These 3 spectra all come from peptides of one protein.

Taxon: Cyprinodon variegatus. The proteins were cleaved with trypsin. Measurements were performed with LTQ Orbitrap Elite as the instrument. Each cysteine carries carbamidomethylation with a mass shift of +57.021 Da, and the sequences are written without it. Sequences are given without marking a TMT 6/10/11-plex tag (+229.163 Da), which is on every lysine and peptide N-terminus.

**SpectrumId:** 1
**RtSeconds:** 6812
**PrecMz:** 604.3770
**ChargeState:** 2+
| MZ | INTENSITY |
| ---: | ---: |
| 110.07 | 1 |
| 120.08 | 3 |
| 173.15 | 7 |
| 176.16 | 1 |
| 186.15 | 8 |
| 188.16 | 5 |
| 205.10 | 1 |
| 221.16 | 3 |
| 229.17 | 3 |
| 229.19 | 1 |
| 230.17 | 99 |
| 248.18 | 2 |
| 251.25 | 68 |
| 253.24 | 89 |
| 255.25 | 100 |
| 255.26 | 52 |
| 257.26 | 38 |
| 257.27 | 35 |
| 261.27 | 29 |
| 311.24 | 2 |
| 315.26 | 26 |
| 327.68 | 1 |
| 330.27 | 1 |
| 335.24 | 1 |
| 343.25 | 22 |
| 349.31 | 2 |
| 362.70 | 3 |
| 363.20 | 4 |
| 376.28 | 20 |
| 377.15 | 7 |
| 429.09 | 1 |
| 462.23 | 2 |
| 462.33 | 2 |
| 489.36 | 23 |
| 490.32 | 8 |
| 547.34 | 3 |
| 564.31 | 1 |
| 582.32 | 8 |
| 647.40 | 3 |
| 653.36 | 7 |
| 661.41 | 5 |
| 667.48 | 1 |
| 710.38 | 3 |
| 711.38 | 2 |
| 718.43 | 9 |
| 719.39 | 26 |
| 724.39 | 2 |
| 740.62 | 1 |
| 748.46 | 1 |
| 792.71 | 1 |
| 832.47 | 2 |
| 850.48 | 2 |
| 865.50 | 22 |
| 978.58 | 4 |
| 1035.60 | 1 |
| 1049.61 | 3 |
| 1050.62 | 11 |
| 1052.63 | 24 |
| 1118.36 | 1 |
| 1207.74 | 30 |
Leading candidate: IFGGDIK (95%)
Peaks accounted for: intact tag = 230.17, p = 1207.74, b5 = 719.39, a1 = 315.26, y2 = 489.36, y6 = 865.50, b1 = 343.25, y1 = 376.28, y5 = 718.43, b2 = 490.32, int(FGGD) = 377.15, y4 = 661.41, b3 = 547.34, Imm-F = 120.08, b6 = 832.47, a2 = 462.33

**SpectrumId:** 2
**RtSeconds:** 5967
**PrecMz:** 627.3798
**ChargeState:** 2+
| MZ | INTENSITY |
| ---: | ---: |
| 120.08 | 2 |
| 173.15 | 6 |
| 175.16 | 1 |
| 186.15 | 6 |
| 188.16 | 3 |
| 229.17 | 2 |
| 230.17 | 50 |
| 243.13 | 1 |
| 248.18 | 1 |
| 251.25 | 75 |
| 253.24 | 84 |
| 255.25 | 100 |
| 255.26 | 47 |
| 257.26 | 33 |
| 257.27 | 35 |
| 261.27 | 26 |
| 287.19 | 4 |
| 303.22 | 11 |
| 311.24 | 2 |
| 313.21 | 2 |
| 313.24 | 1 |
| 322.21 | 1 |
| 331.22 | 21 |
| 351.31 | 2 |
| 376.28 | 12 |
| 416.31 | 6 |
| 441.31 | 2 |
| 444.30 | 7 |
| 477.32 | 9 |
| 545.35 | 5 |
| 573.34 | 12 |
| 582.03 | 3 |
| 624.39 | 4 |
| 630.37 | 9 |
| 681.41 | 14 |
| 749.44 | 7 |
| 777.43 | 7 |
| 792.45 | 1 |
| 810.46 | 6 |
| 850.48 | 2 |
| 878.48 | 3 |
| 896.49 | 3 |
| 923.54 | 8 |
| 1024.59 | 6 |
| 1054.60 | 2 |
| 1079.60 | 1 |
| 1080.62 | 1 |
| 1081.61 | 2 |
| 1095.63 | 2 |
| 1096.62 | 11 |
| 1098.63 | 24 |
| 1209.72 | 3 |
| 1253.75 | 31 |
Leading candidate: TLEGFTK (99%)
Peaks accounted for: intact tag = 230.17, p = 1253.75, b1 = 331.22, y4 = 681.41, b3 = 573.34, y1 = 376.28, a1 = 303.22, y2 = 477.32, b4 = 630.37, y6 = 923.54, b5 = 777.43, b2 = 444.30, a5 = 749.44, y5 = 810.46, a2 = 416.31, a3 = 545.35, y3 = 624.39, b6 = 878.48, a6 = 850.48, Imm-F = 120.08, y5-H2O = 792.45

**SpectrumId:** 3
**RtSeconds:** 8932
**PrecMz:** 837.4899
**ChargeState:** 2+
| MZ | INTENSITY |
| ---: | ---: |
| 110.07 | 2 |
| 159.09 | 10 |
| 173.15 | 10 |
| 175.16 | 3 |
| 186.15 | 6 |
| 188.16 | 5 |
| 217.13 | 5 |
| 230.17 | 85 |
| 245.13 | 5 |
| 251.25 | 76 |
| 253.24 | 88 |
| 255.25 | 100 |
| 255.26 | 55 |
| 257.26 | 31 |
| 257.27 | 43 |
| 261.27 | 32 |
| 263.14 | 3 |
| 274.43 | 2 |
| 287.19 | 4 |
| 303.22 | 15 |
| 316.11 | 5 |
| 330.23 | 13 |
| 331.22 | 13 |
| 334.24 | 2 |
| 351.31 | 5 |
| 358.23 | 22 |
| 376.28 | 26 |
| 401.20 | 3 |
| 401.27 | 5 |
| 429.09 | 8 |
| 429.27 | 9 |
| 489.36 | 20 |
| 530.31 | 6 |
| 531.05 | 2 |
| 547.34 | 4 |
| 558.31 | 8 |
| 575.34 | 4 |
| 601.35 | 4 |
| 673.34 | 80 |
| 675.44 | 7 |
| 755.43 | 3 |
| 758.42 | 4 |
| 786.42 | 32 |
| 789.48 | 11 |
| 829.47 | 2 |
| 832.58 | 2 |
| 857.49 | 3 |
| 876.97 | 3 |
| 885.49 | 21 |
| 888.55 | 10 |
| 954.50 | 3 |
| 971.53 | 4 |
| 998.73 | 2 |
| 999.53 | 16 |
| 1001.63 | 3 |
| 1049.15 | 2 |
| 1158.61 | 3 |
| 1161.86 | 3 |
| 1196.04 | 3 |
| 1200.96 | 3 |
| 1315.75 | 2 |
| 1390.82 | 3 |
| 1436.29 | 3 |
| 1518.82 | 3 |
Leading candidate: QAEDIVNWLK (99%)
Peaks accounted for: intact tag = 230.17, b4 = 673.34, b5 = 786.42, y1 = 376.28, b1 = 358.23, b6 = 885.49, y2 = 489.36, b7 = 999.53, a1 = 330.23, y4 = 789.48, Imm-W = 159.09, y5 = 888.55, b2 = 429.27, b3 = 558.31, y3 = 675.44, a3 = 530.31, a2 = 401.27, int(AED) = 316.11, a5 = 758.42, y6 = 1001.63, a6 = 857.49

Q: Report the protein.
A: Protein disulfide-isomerase (A0A3Q2CL87).

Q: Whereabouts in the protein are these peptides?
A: QAEDIVNWLK (120-129), IFGGDIK (247-253), TLEGFTK (461-467).

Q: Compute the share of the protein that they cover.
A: 24 of 512 residues covered (5%).